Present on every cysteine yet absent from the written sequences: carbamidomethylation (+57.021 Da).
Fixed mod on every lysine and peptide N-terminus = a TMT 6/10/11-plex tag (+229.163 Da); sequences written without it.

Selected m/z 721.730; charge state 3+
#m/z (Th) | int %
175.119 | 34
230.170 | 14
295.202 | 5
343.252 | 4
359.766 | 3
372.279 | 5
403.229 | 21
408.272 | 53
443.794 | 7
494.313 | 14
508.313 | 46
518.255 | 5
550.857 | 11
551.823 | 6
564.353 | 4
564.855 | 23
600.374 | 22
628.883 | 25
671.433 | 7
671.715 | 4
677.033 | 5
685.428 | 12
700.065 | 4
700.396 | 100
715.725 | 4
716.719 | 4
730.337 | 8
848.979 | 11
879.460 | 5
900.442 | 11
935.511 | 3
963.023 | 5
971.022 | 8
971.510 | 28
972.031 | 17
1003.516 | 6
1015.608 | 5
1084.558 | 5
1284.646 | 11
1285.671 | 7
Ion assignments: 175.119 is y(1) | 403.229 is y(3) | 518.255 is y(4) | 343.252 is b(1) | 408.272 is b(3)++ | 443.794 is b(4)++ | 1015.608 is b(5) | 508.313 is b(5)++ | 564.855 is b(6)++ | 600.374 is b(7)++ | 628.883 is b(8)++ | 685.428 is b(9)++ | 730.337 is y(6)-CH4SO | 900.442 is y(8)-CH4SO | 1084.558 is y(10)-CH4SO | 1284.646 is y(12)-CH4SO | 700.396 is parent-CH4SO+++ | 715.725 is parent-H2O+++ | 230.170 is tag ion
Match: LKDAEIAGLM[+15.9949]EDLDR
ID confidence: 99%
Formula: C87[13C]8H161N21[15N]2O31S
Intensity explained: 71%
Bond coverage: 11 of 14
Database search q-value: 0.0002
Protein match: Protein S100-A6 (S100A6, Q98953)
Residues: 48-62
Protein's organism: Gallus gallus
Precursor neutral mass: 2162.168 Da

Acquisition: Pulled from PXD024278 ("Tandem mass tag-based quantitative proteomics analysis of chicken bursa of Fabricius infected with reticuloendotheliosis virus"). This sample is of Gallus gallus origin. Sample details: strain: specific-pathogen-free chicken; material: bursa of Fabricius; fraction: 5. Digestion: trypsin. Which instrument and fragmentation? Q Exactive Plus and HCD.